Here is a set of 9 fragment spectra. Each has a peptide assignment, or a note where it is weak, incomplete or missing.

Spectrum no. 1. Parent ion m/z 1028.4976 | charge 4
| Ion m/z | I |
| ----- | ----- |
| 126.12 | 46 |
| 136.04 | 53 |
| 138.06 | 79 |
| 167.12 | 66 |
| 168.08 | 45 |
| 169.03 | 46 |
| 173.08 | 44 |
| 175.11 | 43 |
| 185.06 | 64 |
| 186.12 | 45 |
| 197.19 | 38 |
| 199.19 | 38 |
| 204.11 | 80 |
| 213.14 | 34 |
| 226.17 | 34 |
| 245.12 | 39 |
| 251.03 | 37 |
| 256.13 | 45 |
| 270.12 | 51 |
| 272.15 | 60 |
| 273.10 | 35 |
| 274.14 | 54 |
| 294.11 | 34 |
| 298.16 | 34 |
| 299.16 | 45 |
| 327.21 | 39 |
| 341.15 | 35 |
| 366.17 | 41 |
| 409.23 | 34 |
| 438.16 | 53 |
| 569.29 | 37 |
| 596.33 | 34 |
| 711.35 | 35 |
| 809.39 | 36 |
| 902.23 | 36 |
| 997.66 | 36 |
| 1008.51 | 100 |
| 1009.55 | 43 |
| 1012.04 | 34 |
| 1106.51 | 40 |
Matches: none found

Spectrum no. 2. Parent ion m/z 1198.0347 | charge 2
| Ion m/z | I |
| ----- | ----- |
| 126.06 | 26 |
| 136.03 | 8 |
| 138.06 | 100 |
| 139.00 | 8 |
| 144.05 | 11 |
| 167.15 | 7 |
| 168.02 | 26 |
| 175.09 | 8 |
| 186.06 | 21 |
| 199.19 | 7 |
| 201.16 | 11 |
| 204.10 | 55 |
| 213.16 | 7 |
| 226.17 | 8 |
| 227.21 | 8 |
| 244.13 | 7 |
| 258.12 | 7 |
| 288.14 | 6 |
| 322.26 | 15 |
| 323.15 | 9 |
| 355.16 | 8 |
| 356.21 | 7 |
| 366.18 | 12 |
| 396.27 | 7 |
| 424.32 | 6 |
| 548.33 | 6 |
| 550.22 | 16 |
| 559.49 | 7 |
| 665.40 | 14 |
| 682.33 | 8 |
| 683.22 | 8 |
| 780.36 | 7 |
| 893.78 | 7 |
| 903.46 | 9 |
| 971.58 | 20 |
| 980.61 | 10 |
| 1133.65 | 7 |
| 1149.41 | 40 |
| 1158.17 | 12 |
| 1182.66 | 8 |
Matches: unassigned

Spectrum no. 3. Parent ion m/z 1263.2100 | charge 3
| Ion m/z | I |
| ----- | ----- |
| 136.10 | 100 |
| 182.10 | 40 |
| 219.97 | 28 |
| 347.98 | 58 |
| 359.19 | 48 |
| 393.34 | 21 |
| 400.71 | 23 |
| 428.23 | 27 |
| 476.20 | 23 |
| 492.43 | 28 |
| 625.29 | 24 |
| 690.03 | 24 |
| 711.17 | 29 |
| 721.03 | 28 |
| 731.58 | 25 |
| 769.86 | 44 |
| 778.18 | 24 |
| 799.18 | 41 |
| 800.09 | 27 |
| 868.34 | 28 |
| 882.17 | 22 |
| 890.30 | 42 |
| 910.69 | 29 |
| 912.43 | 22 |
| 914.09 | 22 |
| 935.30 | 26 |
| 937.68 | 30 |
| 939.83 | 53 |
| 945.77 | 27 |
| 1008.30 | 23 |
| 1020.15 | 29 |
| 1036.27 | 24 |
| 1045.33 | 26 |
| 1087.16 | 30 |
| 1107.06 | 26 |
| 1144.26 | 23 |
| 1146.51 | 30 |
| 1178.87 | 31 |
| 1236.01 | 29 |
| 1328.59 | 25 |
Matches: not identified

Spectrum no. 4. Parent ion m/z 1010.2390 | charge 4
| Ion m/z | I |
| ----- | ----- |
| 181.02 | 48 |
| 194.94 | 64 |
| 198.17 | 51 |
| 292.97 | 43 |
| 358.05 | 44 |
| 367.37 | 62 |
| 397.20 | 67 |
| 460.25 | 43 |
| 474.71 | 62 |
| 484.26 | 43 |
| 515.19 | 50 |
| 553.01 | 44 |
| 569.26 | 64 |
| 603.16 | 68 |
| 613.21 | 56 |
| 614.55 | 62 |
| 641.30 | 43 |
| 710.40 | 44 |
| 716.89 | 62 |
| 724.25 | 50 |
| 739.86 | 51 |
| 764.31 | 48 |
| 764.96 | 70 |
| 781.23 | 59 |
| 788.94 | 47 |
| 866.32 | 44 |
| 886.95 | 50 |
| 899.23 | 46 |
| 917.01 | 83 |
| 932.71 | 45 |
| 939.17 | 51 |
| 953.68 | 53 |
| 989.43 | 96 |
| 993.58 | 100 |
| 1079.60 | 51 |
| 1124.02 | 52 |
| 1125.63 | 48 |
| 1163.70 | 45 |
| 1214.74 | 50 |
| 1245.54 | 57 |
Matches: not identified

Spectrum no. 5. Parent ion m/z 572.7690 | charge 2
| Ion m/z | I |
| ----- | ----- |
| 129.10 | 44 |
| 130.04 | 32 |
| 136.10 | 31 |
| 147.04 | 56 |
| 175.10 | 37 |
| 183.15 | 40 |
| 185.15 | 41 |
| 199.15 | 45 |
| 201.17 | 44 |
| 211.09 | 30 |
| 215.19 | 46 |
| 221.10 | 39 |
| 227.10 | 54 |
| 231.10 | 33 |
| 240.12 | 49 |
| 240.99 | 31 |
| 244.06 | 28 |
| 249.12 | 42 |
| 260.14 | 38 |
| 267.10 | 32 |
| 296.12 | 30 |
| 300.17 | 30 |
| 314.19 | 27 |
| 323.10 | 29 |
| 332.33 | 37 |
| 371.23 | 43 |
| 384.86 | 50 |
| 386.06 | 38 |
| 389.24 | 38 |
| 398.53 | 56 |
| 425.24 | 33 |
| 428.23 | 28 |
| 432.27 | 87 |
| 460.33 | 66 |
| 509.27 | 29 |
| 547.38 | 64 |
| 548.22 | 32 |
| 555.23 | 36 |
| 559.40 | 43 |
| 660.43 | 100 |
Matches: no confident match

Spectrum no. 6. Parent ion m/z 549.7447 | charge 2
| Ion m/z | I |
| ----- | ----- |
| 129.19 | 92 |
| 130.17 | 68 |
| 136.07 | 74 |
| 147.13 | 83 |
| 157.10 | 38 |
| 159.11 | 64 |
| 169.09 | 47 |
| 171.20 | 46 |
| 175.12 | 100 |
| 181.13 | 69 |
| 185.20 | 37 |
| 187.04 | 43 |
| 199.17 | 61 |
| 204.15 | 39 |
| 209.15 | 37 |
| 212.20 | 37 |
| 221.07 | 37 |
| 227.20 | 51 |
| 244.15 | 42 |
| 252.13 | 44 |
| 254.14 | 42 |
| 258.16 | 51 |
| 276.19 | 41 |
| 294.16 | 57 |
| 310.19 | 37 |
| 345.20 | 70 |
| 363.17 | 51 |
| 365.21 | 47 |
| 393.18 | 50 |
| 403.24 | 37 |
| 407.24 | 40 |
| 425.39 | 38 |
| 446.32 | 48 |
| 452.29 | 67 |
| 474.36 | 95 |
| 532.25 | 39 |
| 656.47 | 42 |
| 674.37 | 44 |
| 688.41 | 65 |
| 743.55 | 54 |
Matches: unidentified

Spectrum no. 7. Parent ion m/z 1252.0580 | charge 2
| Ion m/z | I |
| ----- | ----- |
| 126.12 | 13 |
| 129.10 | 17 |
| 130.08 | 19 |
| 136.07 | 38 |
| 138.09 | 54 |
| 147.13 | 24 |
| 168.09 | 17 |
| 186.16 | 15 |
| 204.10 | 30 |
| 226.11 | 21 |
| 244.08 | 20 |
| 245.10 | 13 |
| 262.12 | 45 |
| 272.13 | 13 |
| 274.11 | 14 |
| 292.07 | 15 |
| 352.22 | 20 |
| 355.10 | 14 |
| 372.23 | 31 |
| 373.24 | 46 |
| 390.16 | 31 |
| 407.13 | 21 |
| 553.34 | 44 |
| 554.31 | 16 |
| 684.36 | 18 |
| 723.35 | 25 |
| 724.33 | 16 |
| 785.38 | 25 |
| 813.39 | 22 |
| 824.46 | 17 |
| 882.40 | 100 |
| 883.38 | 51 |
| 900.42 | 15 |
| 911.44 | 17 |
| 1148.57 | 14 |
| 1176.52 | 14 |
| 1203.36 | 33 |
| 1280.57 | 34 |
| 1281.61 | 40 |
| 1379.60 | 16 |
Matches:
- (-nh3)-QGFPDRESPVS(ph)DLTSTGLYQDK 0.40
- (-nh3)-QGFPDRESPVSDLT(ph)STGLYQDK 0.30
- (-nh3)-QGFPDRES(ph)PVSDLTSTGLYQDK 0.20
The fragments leave the site open.
Interpreted peaks (first sequence): 147.13 -> y1 | 262.12 -> y2 | 390.16 -> y3 | 553.34 -> y4 | 723.35 -> y6 | 824.46 -> y7 | 911.44 -> y8 | 684.36 -> b6 | 813.39 -> b7 | 900.42 -> b8 | 129.10 -> y1-H2O | 130.08 -> y1-NH3 | 244.08 -> y2-H2O | 372.23 -> y3-H2O | 373.24 -> y3-NH3 | 882.40 -> b8-H2O | 1280.57 -> b12-H3PO4 | 785.38 -> a7 | 1203.36 -> p-H3PO4(2+) | 136.07 -> Y immonium | 554.31 -> y4 iso1 | 883.38 -> b8-H2O iso1

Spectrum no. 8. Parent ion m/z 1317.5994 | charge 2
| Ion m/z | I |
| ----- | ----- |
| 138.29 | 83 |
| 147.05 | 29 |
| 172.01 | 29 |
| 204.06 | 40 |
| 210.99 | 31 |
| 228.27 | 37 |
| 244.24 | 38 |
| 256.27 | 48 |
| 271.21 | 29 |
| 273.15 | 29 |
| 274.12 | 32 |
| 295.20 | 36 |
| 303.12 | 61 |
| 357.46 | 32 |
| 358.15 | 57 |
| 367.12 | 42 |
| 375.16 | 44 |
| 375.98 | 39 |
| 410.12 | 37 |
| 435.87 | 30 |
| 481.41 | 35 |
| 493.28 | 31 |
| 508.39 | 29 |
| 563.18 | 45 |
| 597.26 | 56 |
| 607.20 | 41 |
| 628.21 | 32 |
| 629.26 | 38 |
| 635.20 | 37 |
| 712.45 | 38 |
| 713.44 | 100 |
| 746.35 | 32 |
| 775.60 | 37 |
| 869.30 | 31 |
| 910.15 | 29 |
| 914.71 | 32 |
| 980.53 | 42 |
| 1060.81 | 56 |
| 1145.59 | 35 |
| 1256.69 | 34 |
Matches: unidentified

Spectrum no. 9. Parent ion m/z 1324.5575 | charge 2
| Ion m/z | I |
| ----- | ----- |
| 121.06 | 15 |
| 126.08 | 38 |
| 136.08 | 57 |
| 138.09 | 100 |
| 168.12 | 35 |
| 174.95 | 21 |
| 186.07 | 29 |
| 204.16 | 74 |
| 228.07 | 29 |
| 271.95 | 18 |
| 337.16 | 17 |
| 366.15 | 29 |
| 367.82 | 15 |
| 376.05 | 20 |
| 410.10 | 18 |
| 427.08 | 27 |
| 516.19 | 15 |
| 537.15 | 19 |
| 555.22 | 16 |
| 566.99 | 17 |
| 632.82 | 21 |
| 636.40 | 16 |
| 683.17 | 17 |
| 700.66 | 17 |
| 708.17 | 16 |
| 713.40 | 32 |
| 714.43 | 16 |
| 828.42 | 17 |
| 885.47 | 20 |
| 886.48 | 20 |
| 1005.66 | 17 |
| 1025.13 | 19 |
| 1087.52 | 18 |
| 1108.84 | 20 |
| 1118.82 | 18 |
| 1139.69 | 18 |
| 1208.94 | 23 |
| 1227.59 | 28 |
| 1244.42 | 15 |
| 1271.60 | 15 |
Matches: unidentified

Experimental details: Sample organism: Mus musculus. Source instrument: Orbitrap Fusion Lumos. Expect fragment mass errors of up to 0.5 m/z.